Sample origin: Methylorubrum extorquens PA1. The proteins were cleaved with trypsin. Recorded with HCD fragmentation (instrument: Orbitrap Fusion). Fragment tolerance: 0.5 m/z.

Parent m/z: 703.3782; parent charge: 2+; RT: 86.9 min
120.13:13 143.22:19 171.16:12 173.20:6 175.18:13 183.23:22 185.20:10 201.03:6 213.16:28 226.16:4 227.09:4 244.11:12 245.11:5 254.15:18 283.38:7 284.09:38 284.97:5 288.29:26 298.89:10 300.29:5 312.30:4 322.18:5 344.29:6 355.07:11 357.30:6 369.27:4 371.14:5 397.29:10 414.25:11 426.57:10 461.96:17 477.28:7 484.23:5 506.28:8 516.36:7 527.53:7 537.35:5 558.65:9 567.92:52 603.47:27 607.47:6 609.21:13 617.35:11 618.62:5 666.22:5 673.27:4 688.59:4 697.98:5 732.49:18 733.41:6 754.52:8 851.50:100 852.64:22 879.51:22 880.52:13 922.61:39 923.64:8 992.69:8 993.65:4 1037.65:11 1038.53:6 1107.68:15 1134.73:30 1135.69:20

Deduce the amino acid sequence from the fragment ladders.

With a charge of 2+, the precursor at m/z 703.3782 amounts to 1404.742 Da as a neutral molecule.

For the y series, read from the C-terminus and start from water plus a proton (19.018):
y1 175.18: +156.16 = R
y2 322.18: +147.00 = F
y4 506.28: +184.10 = a gap, perhaps A + L/I, or P + S
y5 607.47: +101.19 = T
y6 754.52: +147.05 = F
y7 851.50: +96.98 = P
y8 922.61: +71.11 = A
y9 1037.65: +115.04 = D
y10 1134.73: +97.08 = P
What remains between the final y ion and the whole peptide (MH+)? 271.02 = a gap, perhaps D + R

b-ion series, N-terminus onward, starting at 1.007 (a proton):
b? 369.27: +368.26 = a gap of unknown composition
b? 484.23: +114.96 = D

Result: [271.02 Da]PDAPFT[184.10 Da]FR, incomplete where a mass is shown.

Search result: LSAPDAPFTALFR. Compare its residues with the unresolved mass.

Gap 271.02 -> LSA (271.153)
Gap 184.10 -> AL (184.121)
The peptide's calculated mass is 1404.740 Da.

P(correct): 0.99
Peaks accounted for: {"120.13": "Imm-F", "173.20": "a2", "175.18": "y1", "183.23": "b2-H2O", "244.11": "a3", "254.15": "b3-H2O", "322.18": "y2", "369.27": "b4", "426.57": "y7²⁺", "461.96": "y8²⁺", "484.23": "b5", "506.28": "y4", "537.35": "b6-H2O", "567.92": "y10²⁺", "603.47": "y11²⁺", "607.47": "y5", "754.52": "y6", "851.50": "y7", "852.64": "y7 isotope", "922.61": "y8", "923.64": "y8 isotope", "1037.65": "y9", "1038.53": "y9 isotope", "1134.73": "y10", "1135.69": "y10 isotope"}